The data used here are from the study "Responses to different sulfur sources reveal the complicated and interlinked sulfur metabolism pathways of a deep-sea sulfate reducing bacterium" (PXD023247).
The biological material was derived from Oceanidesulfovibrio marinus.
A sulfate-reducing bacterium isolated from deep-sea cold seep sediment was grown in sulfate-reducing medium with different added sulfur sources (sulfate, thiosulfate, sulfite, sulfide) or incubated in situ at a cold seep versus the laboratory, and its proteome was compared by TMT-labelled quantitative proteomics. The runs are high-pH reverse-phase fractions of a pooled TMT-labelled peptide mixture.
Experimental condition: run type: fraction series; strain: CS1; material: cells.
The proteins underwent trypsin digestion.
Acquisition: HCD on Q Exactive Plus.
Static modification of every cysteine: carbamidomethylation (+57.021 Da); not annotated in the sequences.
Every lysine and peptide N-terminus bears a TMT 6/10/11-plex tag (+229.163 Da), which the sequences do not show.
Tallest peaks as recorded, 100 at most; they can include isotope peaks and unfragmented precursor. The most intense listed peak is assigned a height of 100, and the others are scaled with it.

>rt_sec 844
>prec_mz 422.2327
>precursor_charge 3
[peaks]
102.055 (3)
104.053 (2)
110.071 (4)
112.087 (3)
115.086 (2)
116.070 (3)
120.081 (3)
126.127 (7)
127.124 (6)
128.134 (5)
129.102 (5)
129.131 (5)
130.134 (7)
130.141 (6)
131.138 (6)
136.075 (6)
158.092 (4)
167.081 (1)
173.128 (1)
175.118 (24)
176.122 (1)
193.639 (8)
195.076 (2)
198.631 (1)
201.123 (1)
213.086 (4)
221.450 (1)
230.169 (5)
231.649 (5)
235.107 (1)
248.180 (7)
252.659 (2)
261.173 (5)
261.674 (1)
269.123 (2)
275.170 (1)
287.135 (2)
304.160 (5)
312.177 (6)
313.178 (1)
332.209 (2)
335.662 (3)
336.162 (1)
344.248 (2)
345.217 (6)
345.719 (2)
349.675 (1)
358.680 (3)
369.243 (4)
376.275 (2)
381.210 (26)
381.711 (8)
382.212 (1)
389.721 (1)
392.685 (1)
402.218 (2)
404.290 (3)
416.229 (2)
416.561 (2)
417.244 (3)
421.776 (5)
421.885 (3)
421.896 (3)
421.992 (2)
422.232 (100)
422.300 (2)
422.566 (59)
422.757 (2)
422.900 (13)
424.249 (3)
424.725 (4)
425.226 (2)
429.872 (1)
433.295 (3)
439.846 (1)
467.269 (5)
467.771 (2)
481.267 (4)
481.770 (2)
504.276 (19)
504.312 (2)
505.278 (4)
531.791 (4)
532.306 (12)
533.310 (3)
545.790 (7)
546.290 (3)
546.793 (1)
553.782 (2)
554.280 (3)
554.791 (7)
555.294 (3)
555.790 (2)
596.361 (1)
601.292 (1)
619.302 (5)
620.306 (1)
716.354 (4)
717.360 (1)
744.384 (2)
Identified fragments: 422.232 parent+++, 422.566 parent+++ isotope, 381.210 b4++, 175.118 y1, 504.276 y4, 422.900 parent+++ 2nd isotope, 532.306 b2-NH3, 193.639 b1++, 381.711 b4++ isotope, 130.134 reporter ion, 545.790 b7++, 126.127 reporter ion, 136.075 immonium Y, 130.141 reporter ion, 131.138 reporter ion, 127.124 reporter ion, 128.134 reporter ion, 304.160 y2, 129.131 reporter ion, 230.169 tag ion, 619.302 y5, 481.267 b6++, 424.725 b5++, 716.354 y6, 505.278 y4 isotope, 158.092 y1-NH3, 213.086 PD internal, 417.244 y3, 112.087 immonium R-NH3, 102.055 immonium E, 533.310 b2-NH3 isotope, 358.680 y6++, 546.290 b7++ isotope, 416.229 parent-H2O+++, 416.561 parent-H2O+++ isotope, 481.770 b6++ isotope, 744.384 b4-NH3, 425.226 b5++ isotope, 287.135 y2-NH3, 173.128 SL-CO internal, 275.170 b2++, 382.212 b4++ 2nd isotope, 601.292 y5-H2O, 620.306 y5 isotope, 176.122 y1 isotope, 717.360 y6 isotope, 546.793 b7++ 2nd isotope, 349.675 y6-H2O++, 201.123 SL internal
Peptide call: RYPDSLER (firm)
Modified residues: only the fixed ones
Elemental formula: C52[13C]4H90N15[15N]O17
Calculated mass: 1263.6774 Da
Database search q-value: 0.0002
Stretches of unproven order: none